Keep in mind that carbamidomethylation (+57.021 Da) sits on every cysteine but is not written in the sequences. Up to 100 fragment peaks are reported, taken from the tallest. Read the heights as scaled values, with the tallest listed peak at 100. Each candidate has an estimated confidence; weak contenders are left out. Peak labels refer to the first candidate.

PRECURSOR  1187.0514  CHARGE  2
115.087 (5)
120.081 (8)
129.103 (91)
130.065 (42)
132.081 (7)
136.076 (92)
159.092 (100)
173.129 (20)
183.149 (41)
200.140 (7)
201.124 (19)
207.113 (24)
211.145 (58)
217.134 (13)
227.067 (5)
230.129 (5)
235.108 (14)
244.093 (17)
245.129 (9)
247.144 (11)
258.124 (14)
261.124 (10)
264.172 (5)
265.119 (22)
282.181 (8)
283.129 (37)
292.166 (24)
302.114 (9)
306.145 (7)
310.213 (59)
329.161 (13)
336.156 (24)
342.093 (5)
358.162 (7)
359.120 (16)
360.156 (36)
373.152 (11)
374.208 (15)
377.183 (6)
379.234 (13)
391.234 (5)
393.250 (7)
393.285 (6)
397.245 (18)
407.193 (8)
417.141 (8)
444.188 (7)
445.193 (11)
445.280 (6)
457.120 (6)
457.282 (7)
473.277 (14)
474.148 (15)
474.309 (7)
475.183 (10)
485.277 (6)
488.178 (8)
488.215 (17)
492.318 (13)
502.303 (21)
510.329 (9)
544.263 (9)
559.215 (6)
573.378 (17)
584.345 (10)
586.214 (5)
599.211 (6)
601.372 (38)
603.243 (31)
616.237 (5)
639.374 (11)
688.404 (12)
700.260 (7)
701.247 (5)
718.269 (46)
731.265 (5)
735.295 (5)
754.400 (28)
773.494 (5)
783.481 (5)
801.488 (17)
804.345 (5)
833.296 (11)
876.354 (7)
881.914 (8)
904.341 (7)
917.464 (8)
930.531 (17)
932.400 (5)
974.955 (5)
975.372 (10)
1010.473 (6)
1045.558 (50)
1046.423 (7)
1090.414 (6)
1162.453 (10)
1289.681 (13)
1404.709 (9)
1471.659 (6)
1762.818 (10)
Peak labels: y2 283.129, b2 292.166, b4 502.303, b5 601.372, b6 688.404, b7 801.488, b8 930.531, b9 1045.558, b11 1289.681, b12 1404.709, b15 1762.818, b15++ 881.914, b16++ 974.955, b17++ 1010.473, y2-H2O 265.119, y3-H2O 336.156, y4-H2O 407.193, b4-NH3 485.277, b5-NH3 584.345, b7-H2O 783.481, a2 264.172, a4 474.309, a5 573.378, a7 773.494, internal AAY 306.145, internal PIV 310.213, internal WAA 329.161, internal IED 358.162, internal DQD 359.120, internal DPF 360.156, internal DWA 373.152, internal YPI 374.208, internal PIVS 397.245, internal DDW 417.141, internal DWAA 444.188, internal SIED 445.193, internal YPIV 473.277, internal DQDD 474.148, internal DPFD 475.183, internal DDWA 488.178, internal PFDQ 488.215, internal PIVSI 510.329, internal PFDQD 603.243, internal PIVSIE 639.374, internal PFDQDD 718.269, F immonium 120.081, Y immonium 136.076, W immonium 159.092
Proposed peptide: KYPIVSIEDPFDQDDWAAYT (prob. 99%)
PTMs: none
Mass error: +1.4 ppm
Observed mass: 2372.088 Da
Stretches of unproven order: K1-Y2, P3-I4, P10-F11, Q13-D15, Y19-T20

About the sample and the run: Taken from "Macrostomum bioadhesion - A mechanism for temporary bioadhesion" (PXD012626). Organism of origin: Macrostomum lignano. Proteins were digested with Lys-N. Acquisition details: instrument Q Exactive, fragmentation HCD.